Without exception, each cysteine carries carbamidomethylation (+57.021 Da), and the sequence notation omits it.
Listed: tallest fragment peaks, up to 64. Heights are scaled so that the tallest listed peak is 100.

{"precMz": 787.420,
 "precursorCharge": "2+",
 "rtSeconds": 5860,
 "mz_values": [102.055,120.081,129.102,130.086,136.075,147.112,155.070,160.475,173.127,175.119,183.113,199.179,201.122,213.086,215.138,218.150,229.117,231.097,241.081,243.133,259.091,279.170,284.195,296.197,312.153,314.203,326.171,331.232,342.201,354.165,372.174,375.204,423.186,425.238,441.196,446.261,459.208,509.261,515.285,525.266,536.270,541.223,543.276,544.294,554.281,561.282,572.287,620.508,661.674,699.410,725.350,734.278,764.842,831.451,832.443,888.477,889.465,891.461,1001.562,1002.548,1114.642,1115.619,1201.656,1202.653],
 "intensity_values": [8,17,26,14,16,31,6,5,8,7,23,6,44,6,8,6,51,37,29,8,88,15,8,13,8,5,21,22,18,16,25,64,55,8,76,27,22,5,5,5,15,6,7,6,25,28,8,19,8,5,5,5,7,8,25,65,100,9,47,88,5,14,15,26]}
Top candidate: EEISILGGTLN(deam)DLAK (confident)
Formula: C68H116N16O26
Cleavages seen: 11 of 14
Protein: Testis-specific gene 10 protein (TSGA10, Q9BZW7)
Protein positions: 254-268
Measured neutral mass: 1572.825 Da
Order taken from the database: G8-L10
Marked peaks: 102.055 [a1] | 129.102 [y1-H2O] | 130.086 [y1-NH3] | 147.112 [y1] | 201.122 [y2-NH3] | 215.138 [internal-TL] | 218.150 [y2] | 229.117 [internal-LN(deam)] | 231.097 [a2] | 241.081 [b2-H2O] | 243.133 [internal-EI] | 259.091 [b2] | 284.195 [internal-ILG] | 314.203 [y3-NH3] | 331.232 [y3] | 354.165 [b3-H2O] | 372.174 [b3] | 441.196 [b4-H2O] | 446.261 [y4] | 459.208 [b4] | 543.276 [y5-H2O] | 544.294 [a5] | 554.281 [b5-H2O] | 561.282 [y5] | 572.287 [b5] | 832.443 [y8] | 889.465 [y9] | 1002.548 [y10] | 1115.619 [y11] | 1202.653 [y12]

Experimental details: Taxon: Homo sapiens. The sample: material: ejaculated spermatozoa. Protein cleavage by trypsin. Peptide fragmentation: HCD.